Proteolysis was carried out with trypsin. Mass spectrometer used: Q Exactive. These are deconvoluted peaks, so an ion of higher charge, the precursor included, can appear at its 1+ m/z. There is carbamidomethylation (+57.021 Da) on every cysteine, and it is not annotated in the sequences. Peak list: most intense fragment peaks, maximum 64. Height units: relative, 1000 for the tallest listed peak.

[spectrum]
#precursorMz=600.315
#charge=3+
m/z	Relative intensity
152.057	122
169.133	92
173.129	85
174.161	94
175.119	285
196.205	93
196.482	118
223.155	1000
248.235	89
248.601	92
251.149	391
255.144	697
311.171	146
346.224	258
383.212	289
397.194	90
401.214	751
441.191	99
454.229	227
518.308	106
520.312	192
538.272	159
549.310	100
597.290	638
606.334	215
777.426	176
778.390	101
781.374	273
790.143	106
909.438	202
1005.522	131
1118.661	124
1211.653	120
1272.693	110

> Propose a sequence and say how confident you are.
HIIQGLDIQGWHPER (confidence 99%)

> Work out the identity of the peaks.
175.12: y1
223.16: a2
251.15: b2
346.22: b3-H2O
401.21: y3
538.27: y4
549.31: b5
777.43: b7
781.37: y6
909.44: y7

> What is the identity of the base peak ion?
That peak, m/z 223.155, is a2: the first 2 residues (HI), charge 1+, minus CO.